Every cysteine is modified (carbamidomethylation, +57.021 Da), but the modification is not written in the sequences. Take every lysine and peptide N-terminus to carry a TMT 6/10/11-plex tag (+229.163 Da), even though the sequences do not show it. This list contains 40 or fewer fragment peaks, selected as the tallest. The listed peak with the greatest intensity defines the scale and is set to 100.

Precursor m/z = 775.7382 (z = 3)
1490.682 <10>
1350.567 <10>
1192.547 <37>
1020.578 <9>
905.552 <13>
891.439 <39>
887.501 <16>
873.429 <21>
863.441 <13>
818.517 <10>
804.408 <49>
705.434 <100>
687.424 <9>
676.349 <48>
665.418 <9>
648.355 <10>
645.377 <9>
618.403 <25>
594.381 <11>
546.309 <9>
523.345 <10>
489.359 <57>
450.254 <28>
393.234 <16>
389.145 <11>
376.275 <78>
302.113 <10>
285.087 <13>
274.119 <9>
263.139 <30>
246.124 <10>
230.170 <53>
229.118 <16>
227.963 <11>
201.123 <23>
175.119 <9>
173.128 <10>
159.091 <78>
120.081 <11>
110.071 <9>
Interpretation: YGPEQSWDLDSISELK
Match confidence: firm, 99%
Intensity explained: 82%
Organism: Drosophila melanogaster
Interpreted peaks:
* 159.091 = immonium W
* 173.128 = internal-SI-CO
* 201.123 = internal-SI
* 229.118 = internal-DL
* 230.170 = tag ion
* 246.124 = internal-SW-CO
* 274.119 = internal-SW
* 302.113 = internal-WD
* 376.275 = y1
* 389.145 = internal-SWD
* 393.234 = b1
* 450.254 = b2
* 489.359 = y2
* 618.403 = y3
* 648.355 = a4
* 676.349 = b4
* 687.424 = y4-H2O
* 705.434 = y4
* 804.408 = b5
* 818.517 = y5
* 863.441 = a6
* 873.429 = b6-H2O
* 891.439 = b6
* 905.552 = y6
* 1020.578 = y7
* 1192.547 = b8

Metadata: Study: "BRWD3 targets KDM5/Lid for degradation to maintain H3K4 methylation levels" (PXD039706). The sample was obtained from Drosophila melanogaster. Conditions of this sample: material: embryos; time: 18-24 h after egg laying; extract: anti-HA immunoprecipitation; mixed conditions: BRWD3-HA IP and Oregon-R control IP, 3 replicates each. Protein digestion was performed with trypsin. Recorded with HCD fragmentation (instrument: Orbitrap Fusion).